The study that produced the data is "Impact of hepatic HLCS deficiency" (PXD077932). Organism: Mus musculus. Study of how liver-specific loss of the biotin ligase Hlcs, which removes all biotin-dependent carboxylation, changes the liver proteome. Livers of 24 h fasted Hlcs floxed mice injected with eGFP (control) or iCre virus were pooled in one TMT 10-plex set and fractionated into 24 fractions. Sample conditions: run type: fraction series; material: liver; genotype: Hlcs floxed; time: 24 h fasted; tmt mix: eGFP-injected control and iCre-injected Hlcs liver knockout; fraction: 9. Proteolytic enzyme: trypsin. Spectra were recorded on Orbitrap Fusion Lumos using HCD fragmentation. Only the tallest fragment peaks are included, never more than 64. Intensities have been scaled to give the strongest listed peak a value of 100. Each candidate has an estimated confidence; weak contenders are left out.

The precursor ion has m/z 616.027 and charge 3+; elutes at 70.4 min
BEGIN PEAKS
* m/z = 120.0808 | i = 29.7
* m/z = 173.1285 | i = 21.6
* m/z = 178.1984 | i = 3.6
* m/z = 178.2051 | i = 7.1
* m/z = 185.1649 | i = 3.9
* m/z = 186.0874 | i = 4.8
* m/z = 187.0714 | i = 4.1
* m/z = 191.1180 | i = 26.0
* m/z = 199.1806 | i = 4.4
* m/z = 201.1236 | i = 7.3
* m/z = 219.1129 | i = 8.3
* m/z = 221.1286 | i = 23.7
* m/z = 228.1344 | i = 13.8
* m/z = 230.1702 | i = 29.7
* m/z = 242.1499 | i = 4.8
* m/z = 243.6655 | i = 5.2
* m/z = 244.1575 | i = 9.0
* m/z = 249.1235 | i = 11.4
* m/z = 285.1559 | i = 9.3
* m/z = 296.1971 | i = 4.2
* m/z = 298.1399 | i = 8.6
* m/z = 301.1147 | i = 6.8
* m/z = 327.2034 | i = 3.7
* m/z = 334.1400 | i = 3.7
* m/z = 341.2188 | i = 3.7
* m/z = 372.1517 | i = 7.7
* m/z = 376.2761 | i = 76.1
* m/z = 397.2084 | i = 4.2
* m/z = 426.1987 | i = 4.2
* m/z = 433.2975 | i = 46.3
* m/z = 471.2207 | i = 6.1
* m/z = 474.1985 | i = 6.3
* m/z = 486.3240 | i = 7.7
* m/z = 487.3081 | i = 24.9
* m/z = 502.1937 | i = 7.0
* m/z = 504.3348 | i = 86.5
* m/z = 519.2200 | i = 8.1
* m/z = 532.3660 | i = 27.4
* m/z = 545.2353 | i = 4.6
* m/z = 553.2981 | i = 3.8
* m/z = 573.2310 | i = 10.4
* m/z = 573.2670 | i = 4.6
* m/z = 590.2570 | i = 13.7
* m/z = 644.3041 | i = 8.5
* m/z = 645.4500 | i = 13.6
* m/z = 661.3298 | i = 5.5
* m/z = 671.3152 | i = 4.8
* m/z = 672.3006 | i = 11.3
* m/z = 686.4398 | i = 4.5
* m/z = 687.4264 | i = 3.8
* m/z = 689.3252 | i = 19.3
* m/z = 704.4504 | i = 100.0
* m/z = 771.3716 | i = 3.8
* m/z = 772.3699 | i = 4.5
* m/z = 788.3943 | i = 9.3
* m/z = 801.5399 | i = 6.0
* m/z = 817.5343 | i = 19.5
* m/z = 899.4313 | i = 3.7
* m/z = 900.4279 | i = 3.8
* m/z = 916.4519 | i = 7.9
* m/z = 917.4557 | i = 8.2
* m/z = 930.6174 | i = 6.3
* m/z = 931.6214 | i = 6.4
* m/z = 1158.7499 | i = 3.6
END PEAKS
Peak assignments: 376.2761: y1, 504.3348: y2, 704.4504: y4, 817.5343: y5, 930.6174: y6, 219.1129: b2, 519.2200: b5, 590.2570: b6, 689.3252: b7, 788.3943: b8, 916.4519: b9, 486.3240: y2-18, 487.3081: y2-17, 244.1575: y2-17^2+, 686.4398: y4-18, 687.4264: y4-17, 502.1937: b5-17, 573.2310: b6-17, 671.3152: b7-18, 672.3006: b7-17, 771.3716: b8-17, 899.4313: b9-17, 191.1180: a2, 661.3298: a7, 173.1285: int. IS-28, 186.0874: int. NA, 187.0714: int. GE, 201.1236: int. IS, 228.1344: int. VQ, 242.1499: int. QL, 285.1559: int. NAV, 301.1147: int. GEN, 327.2034: int. VVQ, 334.1400: int. FGE, 341.2188: int. VQL, 372.1517: int. GENA, 120.0808: immonium F, 230.1702: intact tag, 900.4279: b9-17 M+1, 917.4557: b9 M+1, 931.6214: y6 M+1
Peptide matches:
- AFGENAVVQLISLQK[+229.1629] (high)
Formula: C81[13C]4H141N20[15N]O24
Calculated monoisotopic mass: 1845.0563 Da
Bonds covered: 10 of 14
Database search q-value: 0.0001
Protein: von Willebrand factor A domain-containing protein 5A (Vwa5a, Q99KC8)
Location: 682-696
Protein's organism: Mus musculus
Neutral mass: 1845.059 Da
Residues the ladder does not order: A1-F2, G3-N5, S12-L13